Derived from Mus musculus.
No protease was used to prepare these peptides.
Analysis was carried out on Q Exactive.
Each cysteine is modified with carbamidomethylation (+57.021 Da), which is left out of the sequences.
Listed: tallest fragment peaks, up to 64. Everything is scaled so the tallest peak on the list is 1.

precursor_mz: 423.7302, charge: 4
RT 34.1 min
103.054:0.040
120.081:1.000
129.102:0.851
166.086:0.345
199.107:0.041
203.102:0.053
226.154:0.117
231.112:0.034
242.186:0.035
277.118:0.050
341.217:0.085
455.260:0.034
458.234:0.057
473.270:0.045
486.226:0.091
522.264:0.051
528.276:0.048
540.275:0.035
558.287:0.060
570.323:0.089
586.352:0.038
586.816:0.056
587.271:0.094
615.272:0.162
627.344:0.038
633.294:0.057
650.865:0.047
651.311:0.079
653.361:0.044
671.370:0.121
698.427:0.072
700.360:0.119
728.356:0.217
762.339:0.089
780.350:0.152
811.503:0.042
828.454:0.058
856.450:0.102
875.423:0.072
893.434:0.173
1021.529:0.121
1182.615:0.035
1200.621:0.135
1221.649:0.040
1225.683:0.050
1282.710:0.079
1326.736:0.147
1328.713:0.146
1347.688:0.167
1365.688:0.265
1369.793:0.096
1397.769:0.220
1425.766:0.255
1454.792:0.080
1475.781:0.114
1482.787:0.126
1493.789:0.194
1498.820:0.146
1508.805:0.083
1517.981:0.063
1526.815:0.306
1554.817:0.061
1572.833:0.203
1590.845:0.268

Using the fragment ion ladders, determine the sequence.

Given a precursor m/z of 423.7302 and a charge of 4+, the neutral mass equals 1690.892 Da.

y series, read from the C-terminus, starting from water plus a proton (19.018):
y1 166.086: +147.068 = F
y? 522.264: +356.178 = an unassigned stretch
y? 651.311: +129.047 = E
y? 780.350: +129.039 = E
y? 893.434: +113.084 = L/I
y? 1021.529: +128.095 = K
y? 1221.649: +200.120 = a gap that could be L/I + S, or T + V
y? 1365.688: +144.039 = a gap that could be G + S
y? 1493.789: +128.101 = K
y? 1590.845: +97.056 = P
Delta (MH+ - last y): 101.05 = T

b fragments, read from the N-terminus, starting with one proton (1.007):
b2 199.107: +198.100 = a gap that could be P + T
b? 558.287: +359.180 = an unassigned stretch
b? 671.370: +113.083 = L/I
b? 1326.736: +655.366 = an unassigned stretch
b? 1397.769: +71.033 = A
b? 1526.815: +129.046 = E
Last b ion to whole peptide (MH+, less water): 147.07 = F

Joining the ladders at b 558.287 and y 1221.649: 87.03 = S
Joining the ladders at b 1326.736 and y 522.264: 156.09 = R

What the steps support is TPK<144.039>SLKLEERAEF; they leave the rest open. Any L could be I.

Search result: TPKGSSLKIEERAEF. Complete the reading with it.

144.039 = GS (calculated 144.053)
Calculated mass 1690.889 Da; observed 1690.892 Da.

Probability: 99%
Fragment matches: immonium F (120.081), y1 (166.086), b2 (199.107), PK internal (226.154), LK internal (242.186), y2-H2O (277.118), EERA internal (486.226), y4 (522.264), IEER internal (528.276), b6-H2O (540.275), b6 (558.287), PKGSSL internal (570.323), y5-H2O (633.294), y5 (651.311), b7-H2O (653.361), b7 (671.370), y6-H2O (762.339), y6 (780.350), y7-H2O (875.423), y7 (893.434), y8 (1021.529), y10 (1221.649), b12 (1326.736), y12-H2O (1347.688), y12 (1365.688), b13 (1397.769), y13-H2O (1475.781), y13 (1493.789), a14 (1498.820), b14-H2O (1508.805), b14 (1526.815), y14-H2O (1572.833), y14 (1590.845)